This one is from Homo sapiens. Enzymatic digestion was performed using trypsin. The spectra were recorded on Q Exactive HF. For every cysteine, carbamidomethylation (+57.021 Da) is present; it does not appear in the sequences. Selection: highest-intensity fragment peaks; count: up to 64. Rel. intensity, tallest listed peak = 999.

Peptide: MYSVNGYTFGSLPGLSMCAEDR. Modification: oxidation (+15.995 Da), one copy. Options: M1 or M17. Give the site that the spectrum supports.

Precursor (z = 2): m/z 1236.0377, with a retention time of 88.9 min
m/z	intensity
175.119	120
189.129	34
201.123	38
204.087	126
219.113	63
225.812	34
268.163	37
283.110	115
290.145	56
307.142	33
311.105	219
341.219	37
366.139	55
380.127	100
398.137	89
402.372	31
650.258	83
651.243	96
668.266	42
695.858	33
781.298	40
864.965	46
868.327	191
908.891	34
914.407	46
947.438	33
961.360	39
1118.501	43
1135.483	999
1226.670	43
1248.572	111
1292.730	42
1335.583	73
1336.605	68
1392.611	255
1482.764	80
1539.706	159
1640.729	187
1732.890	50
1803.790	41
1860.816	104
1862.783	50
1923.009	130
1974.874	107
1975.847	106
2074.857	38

Result: site M1, M[Oxidation]YSVNGYTFGSLPGLSMCAEDR. With the modification on M1 there is a fit to b2 at 311.105, y10 at 1135.483 and y13 at 1392.611; with it on M17 there is not.

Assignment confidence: 99%
Fragment annotation: 175.119 is y1 | 201.123 is int(SL) | 268.163 is int(LPG) | 283.110 is a2 | 290.145 is y2 | 311.105 is b2 | 380.127 is b3-H2O | 398.137 is b3 | 650.258 is y5 | 651.243 is b6-NH3 | 668.266 is b6 | 781.298 is y6 | 868.327 is y7 | 1135.483 is y10 | 1248.572 is y11 | 1335.583 is y12 | 1336.605 is b12 | 1392.611 is y13 | 1539.706 is y14 | 1640.729 is y15 | 1803.790 is y16 | 1860.816 is y17 | 1974.874 is y18